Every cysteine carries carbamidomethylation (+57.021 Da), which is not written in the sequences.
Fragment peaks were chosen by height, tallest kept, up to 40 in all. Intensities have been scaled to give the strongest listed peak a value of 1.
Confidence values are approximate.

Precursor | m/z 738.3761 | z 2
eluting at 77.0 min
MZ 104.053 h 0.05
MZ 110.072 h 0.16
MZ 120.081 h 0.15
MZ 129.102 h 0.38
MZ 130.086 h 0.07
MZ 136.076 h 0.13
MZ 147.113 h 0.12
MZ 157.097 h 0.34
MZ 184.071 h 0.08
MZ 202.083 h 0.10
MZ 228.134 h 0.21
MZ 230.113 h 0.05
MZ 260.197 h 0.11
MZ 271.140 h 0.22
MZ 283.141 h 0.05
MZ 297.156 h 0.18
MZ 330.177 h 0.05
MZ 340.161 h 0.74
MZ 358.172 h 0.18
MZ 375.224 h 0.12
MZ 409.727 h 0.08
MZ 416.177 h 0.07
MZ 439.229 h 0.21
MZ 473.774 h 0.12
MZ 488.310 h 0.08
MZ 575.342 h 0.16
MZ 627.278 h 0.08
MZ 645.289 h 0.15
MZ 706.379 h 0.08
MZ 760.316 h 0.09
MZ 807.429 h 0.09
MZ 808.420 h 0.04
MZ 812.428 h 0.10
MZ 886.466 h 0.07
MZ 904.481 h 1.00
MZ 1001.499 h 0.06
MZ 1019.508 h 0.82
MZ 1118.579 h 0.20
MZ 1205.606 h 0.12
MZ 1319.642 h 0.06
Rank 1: [Carbamyl]-LNSVDPTMSIDLK 99%
Mods: carbamylation on the N-terminus; Molecular formula: C62H106N16O23S; Precursor error: +2.6 ppm; Bond coverage: 12 of 12; Protein match: MAX gene-associated protein (MGA, Q8IWI9); Position in protein: 734-746; Protein's organism: Homo sapiens
Marked peaks: 147.11 = y1 | 260.20 = y2 | 375.22 = y3 | 488.31 = y4 | 575.34 = y5 | 706.38 = y6 | 807.43 = y7 | 904.48 = y8 | 1019.51 = y9 | 1118.58 = y10 | 1205.61 = y11 | 1319.64 = y12 | 157.10 = b1 | 271.14 = b2 | 358.17 = b3 | 130.09 = y1-NH3 | 886.47 = y8-H2O | 1001.50 = y9-H2O | 340.16 = b3-H2O | 439.23 = b4-H2O | 129.10 = a1 | 330.18 = a3 | 184.07 = NS-H2O internal | 202.08 = NS internal | 416.18 = NSVD internal | 645.29 = PTMSID internal | 104.05 = Imm-M

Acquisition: Organism(s): Homo sapiens. Experimental condition: strain: U2OS; treatment: hydroxyurea; time: 24 h; extract: His10-SUMO-2 conjugate purification (denaturing). The proteins had been digested by trypsin. Fragmentation: HCD.